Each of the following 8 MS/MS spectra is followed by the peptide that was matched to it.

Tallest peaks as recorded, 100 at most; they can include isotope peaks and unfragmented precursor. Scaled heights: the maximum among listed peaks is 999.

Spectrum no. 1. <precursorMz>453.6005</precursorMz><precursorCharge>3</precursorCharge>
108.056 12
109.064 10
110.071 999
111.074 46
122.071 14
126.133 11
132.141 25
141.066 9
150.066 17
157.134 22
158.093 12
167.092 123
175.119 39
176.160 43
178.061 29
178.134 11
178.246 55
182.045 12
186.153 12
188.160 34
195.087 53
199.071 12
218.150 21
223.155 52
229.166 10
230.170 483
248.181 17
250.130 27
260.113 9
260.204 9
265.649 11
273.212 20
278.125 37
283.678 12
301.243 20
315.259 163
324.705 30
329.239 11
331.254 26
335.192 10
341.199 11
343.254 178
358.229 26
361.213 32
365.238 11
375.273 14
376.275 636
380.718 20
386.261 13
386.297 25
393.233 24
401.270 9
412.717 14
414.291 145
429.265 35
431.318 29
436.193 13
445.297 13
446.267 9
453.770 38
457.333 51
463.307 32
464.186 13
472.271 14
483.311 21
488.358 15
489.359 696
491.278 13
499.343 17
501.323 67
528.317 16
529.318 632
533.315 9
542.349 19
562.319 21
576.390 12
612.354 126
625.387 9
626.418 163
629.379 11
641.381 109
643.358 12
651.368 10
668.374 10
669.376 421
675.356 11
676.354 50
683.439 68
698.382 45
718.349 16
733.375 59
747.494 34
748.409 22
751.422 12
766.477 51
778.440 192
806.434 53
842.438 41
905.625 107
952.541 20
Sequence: [TMT6plex]-IADM[Oxidation]GHLK[TMT6plex], 99%
Error: +0.2 ppm
Protein's organism: Homo sapiens
Fragment ions:
376.275	y1
489.359	y2
626.418	y3
683.439	y4
343.254	b1
414.291	b2
529.318	b3
676.354	b4
733.375	b5
766.477	y5-CH4SO
952.541	y7-CH4SO
612.354	b4-CH4SO
669.376	b5-CH4SO
806.434	b6-CH4SO
315.259	a1
386.297	a2
501.323	a3
167.092	GH-CO internal
195.087	GH internal
110.071	imm H
230.170	tag ion
126.133	tag reporter
111.074	imm H isotope

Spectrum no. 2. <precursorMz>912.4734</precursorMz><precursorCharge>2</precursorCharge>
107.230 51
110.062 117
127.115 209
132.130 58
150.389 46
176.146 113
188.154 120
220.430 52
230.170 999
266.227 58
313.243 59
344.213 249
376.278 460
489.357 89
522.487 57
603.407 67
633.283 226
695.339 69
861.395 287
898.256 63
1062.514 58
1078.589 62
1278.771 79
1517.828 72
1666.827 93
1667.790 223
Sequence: [TMT6plex]-NC[Carbamidomethyl]ELDVTC[Carbamidomethyl]NIK[TMT6plex], 99%
Error: -0.0 ppm
Protein's organism: Homo sapiens
Fragment ions:
376.278	y1
489.357	y2
603.407	y3
1078.589	y7
344.213	b1
633.283	b3
861.395	b5
230.170	tag ion

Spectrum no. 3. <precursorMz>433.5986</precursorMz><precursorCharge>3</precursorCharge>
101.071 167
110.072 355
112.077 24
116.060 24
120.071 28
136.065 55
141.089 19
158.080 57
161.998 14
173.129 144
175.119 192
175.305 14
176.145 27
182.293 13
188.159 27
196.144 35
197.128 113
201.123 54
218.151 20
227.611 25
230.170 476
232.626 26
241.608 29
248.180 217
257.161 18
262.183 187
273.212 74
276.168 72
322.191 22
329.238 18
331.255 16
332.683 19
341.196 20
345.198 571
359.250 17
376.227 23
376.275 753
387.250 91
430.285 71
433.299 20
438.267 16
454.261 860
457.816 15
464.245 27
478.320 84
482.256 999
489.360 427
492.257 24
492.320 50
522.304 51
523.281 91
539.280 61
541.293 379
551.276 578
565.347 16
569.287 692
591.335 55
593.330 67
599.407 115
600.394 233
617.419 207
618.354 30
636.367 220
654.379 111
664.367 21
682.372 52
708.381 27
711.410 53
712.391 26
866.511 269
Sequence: [TMT6plex]-DHSIQIK[TMT6plex], 98%
Error: -1.5 ppm
Protein's organism: Homo sapiens
Fragment ions:
376.275	y1
489.360	y2
617.419	y3
345.198	b1
482.256	b2
569.287	b3
682.372	b4
359.250	y1-NH3
599.407	y3-H2O
600.394	y3-NH3
464.245	b2-H2O
232.626	b2-H2O^2+
551.276	b3-H2O
664.367	b4-H2O
332.683	b4-H2O^2+
454.261	a2
541.293	a3
654.379	a4
173.129	SI-CO internal
201.123	SI internal
101.071	imm Q
110.072	imm H
230.170	tag ion

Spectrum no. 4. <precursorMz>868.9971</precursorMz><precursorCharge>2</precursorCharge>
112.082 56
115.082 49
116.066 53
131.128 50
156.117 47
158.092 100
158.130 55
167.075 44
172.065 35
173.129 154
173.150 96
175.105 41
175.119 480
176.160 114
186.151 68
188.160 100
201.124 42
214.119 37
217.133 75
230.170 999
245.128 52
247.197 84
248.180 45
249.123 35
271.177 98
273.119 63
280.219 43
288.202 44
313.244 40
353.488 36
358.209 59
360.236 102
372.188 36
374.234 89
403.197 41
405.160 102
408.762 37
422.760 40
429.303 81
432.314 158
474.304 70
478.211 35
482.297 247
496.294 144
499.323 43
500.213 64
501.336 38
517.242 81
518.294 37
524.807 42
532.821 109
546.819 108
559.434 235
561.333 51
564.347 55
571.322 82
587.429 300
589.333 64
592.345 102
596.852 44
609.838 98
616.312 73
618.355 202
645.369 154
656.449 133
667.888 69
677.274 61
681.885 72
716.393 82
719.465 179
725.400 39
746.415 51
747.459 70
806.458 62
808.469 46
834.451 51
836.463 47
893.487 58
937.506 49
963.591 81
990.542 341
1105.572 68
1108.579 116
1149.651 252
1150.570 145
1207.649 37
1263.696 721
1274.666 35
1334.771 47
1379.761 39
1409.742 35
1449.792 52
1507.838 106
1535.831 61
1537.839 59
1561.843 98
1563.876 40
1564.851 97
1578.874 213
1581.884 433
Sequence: [TMT6plex]-K[TMT6plex]C[Carbamidomethyl]PFTGNVSIR, 99%
Error: -0.7 ppm
Protein's organism: Homo sapiens
Fragment ions:
175.119	y1
288.202	y2
474.304	y4
645.369	y6
746.415	y7
893.487	y8
990.542	y9
1150.570	y10
587.429	b1
747.459	b2
546.819	b5^2+
1149.651	b6
1263.696	b7
681.885	b8^2+
1449.792	b9
725.400	b9^2+
158.092	y1-NH3
271.177	y2-NH3
358.209	y3-NH3
571.322	y5-NH3
716.393	b9-H2O^2+
559.434	a1
719.465	a2
273.119	TGN internal
372.188	TGNV internal
403.197	PFTG internal
405.160	C[Carbamidomethyl]PF internal
517.242	PFTGN internal
616.312	PFTGNV internal
230.170	tag ion

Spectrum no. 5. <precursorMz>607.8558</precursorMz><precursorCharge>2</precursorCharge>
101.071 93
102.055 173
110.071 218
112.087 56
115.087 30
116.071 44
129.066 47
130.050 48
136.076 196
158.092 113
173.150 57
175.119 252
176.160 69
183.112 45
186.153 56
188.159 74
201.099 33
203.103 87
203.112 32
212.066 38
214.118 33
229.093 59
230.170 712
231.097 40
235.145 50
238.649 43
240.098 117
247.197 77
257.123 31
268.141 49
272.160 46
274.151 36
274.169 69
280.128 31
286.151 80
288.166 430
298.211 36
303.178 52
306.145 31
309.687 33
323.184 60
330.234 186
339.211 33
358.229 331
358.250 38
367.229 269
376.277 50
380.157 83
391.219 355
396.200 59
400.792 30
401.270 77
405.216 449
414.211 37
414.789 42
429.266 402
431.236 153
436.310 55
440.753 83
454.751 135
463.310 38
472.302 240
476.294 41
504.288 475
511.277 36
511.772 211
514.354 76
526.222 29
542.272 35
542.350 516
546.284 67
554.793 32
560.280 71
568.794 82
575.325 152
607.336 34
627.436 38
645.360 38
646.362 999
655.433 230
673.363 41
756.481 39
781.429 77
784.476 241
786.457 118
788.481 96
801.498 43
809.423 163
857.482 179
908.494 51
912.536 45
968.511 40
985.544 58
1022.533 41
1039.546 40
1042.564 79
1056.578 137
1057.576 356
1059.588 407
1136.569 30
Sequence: [TMT6plex]-QALLEQQR, 99%
Error: -0.9 ppm
Protein's organism: Homo sapiens
Fragment ions:
175.119	y1
303.178	y2
431.236	y3
560.280	y4
673.363	y5
857.482	y7
358.229	b1
429.266	b2
542.350	b3
655.433	b4
784.476	b5
912.536	b6
158.092	y1-NH3
286.151	y2-NH3
414.211	y3-NH3
542.272	y4-H2O
330.234	a1
401.270	a2
514.354	a3
627.436	a4
756.481	a5
298.211	ALL internal
101.071	imm Q
102.055	imm E
112.087	imm R-NH3
230.170	tag ion

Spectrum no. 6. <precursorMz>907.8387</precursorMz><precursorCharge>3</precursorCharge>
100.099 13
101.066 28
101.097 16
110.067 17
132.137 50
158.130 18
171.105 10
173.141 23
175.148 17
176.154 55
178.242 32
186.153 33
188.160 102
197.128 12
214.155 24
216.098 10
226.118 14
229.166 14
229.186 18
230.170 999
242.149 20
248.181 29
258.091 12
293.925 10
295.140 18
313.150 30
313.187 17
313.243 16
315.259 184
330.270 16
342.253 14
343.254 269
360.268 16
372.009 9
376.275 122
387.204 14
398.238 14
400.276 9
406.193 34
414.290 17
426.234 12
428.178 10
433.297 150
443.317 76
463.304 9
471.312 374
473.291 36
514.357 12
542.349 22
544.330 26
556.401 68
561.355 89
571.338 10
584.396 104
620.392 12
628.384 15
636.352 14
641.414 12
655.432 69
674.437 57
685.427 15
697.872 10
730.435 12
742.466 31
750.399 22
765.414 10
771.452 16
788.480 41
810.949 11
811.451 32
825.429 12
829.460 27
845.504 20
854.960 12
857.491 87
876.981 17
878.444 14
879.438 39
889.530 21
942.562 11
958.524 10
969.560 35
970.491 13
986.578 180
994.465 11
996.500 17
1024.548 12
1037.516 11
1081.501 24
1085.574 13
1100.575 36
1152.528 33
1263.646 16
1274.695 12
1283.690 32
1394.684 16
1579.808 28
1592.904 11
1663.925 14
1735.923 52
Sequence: [TMT6plex]-LQIASDENYK[TMT6plex]DPTNLQGK[TMT6plex], 99%
Error: -0.4 ppm
Protein's organism: Homo sapiens
Fragment ions:
376.275	y1
433.297	y2
561.355	y3
674.437	y4
788.480	y5
889.530	y6
986.578	y7
343.254	b1
471.312	b2
584.396	b3
655.432	b4
742.466	b5
857.491	b6
1100.575	b8
1263.646	b9
810.949	b10^2+
1735.923	b11
1024.548	b14^2+
544.330	y3-NH3
771.452	y5-NH3
969.560	y7-NH3
315.259	a1
443.317	a2
556.401	a3
214.155	QI-CO internal
216.098	TN internal
242.149	QI internal
295.140	PTN-H2O internal
313.150	PTN internal
313.187	QIA internal
426.234	PTNL internal
428.178	DPTN internal
473.291	K[TMT6plex]D internal
636.352	YK[TMT6plex]D internal
750.399	NYK[TMT6plex]D internal
230.170	tag ion

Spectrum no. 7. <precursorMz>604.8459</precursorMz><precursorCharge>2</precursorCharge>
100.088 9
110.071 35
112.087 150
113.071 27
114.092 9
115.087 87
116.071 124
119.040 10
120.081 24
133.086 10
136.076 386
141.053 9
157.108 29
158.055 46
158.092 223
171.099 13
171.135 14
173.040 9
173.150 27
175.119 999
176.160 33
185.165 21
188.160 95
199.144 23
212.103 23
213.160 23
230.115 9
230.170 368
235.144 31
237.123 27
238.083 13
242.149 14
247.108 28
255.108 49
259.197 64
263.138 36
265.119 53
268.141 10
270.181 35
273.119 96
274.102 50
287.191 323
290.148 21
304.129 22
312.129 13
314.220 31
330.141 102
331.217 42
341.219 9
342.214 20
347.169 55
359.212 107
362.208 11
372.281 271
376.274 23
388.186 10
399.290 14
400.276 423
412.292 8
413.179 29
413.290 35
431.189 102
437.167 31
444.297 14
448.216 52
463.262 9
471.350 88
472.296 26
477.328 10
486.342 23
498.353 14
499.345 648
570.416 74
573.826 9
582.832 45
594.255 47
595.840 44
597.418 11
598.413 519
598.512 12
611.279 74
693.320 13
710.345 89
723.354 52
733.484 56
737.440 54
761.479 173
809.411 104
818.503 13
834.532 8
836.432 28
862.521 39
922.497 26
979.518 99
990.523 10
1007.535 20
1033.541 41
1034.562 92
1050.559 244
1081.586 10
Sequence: [TMT6plex]-GIVVYTGDR, 99%
Error: +0.7 ppm
Protein's organism: Homo sapiens
Fragment ions:
175.119	y1
290.148	y2
347.169	y3
448.216	y4
611.279	y5
710.345	y6
809.411	y7
922.497	y8
287.191	b1
400.276	b2
499.345	b3
598.413	b4
761.479	b5
862.521	b6
1034.562	b8
157.108	y1-H2O
158.092	y1-NH3
273.119	y2-NH3
330.141	y3-NH3
431.189	y4-NH3
594.255	y5-NH3
693.320	y6-NH3
259.197	a1
372.281	a2
471.350	a3
570.416	a4
733.484	a5
834.532	a6
595.840	p-H2O^2+
185.165	IV-CO internal
199.144	VV internal
213.160	IV internal
235.144	VY-CO internal
237.123	YT-CO internal
247.108	YT-H2O internal
263.138	VY internal
265.119	YT internal
274.102	TGD internal
362.208	VVY internal
437.167	YTGD internal
112.087	imm R-NH3
136.076	imm Y
230.170	tag ion

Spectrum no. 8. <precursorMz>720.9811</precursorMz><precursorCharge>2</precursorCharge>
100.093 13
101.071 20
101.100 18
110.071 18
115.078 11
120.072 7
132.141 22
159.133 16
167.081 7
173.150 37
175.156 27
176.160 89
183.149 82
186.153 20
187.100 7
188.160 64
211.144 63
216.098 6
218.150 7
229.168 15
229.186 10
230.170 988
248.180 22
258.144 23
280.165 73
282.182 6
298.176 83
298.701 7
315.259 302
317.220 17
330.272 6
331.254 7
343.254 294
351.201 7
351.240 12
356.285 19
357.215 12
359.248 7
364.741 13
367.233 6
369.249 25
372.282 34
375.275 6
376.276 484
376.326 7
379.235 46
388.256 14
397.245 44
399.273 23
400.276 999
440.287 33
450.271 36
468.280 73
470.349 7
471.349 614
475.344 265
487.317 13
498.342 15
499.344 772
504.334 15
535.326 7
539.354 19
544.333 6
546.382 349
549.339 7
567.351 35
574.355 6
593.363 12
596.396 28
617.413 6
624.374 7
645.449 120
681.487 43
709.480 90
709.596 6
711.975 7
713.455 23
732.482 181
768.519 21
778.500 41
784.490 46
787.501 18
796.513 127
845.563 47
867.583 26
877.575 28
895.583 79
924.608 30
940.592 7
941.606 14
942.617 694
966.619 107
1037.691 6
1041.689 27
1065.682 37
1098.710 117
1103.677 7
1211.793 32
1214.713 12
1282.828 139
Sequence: [TMT6plex]-LGTLLPLQK[TMT6plex], 85%
Error: -0.3 ppm
Protein's organism: Homo sapiens
Fragment ions:
376.276	y1
504.334	y2
617.413	y3
1041.689	y7
1098.710	y8
343.254	b1
400.276	b2
1065.682	b8
359.248	y1-NH3
596.396	b4-H2O
709.480	b5-H2O
315.259	a1
372.282	a2
1037.691	a8
711.975	p-H2O^2+
101.071	imm Q
230.170	tag ion

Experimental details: This sample is of Homo sapiens origin. The proteins were cleaved with trypsin. Tandem mass spectra were obtained on Q Exactive.